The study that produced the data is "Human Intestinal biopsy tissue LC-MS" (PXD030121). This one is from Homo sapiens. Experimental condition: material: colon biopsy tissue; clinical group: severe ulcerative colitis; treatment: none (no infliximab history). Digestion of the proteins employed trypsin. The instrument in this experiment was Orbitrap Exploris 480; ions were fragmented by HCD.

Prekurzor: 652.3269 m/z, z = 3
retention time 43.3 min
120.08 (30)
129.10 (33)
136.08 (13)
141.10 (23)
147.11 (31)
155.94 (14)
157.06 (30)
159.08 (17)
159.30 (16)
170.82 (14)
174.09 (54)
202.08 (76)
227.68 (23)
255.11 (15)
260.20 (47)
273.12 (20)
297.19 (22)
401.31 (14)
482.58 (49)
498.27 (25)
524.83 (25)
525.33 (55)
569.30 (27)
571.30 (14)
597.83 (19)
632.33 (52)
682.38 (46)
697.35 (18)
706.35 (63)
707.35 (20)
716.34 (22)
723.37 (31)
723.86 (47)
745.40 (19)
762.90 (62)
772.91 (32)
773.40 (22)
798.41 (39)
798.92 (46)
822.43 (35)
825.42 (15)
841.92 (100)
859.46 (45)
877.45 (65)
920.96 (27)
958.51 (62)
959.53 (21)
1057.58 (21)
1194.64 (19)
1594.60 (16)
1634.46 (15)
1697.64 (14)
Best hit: NSASAIGC[Carbamidomethyl]HVVNIGAEDLK
Conf.: 99%
Mods: carbamidomethylation on C8; Chemical formula: C81H135N25O29S; Monoisotopic mass: 1953.9578 Da; Mass error: +0.5 ppm; Backbone bonds with an ion: 14 of 18; Protein: Plastin-2 (LCP1, P13796); Position in protein: 199-217; Species: Homo sapiens; Specificity: one end was not made by the enzyme; Residues the ladder does not order: G7-C8, G14-D17
Peaks accounted for: 129.10 is y1-H2O; 147.11 is y1; 159.08 is int. SA; 174.09 is a2; 202.08 is b2; 255.11 is b3-H2O; 260.20 is y2; 273.12 is b3; 597.83 is y11²⁺; 632.33 is y6; 697.35 is y13-H2O²⁺; 706.35 is y13²⁺; 745.40 is y7; 762.90 is y14²⁺; 798.41 is y15²⁺; 798.92 is y15²⁺ isotope; 841.92 is y16²⁺; 859.46 is y8; 877.45 is y17²⁺; 920.96 is y18²⁺; 958.51 is y9; 1057.58 is y10; 1194.64 is y11